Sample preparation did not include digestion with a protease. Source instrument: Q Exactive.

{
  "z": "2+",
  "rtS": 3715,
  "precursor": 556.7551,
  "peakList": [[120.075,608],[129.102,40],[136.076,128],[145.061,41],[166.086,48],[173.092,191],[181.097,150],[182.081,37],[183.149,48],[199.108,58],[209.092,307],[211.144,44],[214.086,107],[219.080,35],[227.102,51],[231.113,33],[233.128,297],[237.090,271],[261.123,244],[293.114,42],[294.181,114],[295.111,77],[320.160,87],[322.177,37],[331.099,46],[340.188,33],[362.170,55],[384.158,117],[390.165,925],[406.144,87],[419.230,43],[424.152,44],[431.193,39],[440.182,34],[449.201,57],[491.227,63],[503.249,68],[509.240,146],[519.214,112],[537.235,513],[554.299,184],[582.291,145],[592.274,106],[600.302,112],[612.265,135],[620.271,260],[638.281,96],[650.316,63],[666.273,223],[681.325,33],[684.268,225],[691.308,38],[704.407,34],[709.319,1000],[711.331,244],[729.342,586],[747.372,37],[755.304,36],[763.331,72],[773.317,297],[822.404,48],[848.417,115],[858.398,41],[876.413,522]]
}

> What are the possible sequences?
EPIPYEFM[Oxidation]A (prob. 0.99)

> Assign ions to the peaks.
237.090: y2+
384.158: y3+
773.317: y6+
227.102: b2+
340.188: b3+
600.302: b5+
729.342: b6+
876.413: b7+
173.092: y2-CH4SO+
219.080: y2-H2O+
320.160: y3-CH4SO+
449.201: y4-CH4SO+
612.265: y5-CH4SO+
709.319: y6-CH4SO+
755.304: y6-H2O+
822.404: y7-CH4SO+
209.092: b2-H2O+
322.177: b3-H2O+
419.230: b4-H2O+
582.291: b5-H2O+
711.331: b6-H2O+
858.398: b7-H2O+
199.108: a2+
848.417: a7+
390.165: int. PYE
406.144: int. EFM[Oxidation]-H2O
424.152: int. EFM[Oxidation]
440.182: int. YEF
503.249: int. IPYE
537.235: int. PYEF
684.268: int. PYEFM[Oxidation]
747.372: int. PIPYEF
136.076: imm(Y)

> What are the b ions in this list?
b2, b3, b5, b6 and b7.

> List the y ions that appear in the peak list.
y2, y3 and y6.

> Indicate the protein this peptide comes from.
Large ribosomal subunit protein eL21 (RPL21, P46778), residues 152 to 160.

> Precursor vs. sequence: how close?
The m/z calculates to 556.7521, so the error is +5.4 ppm.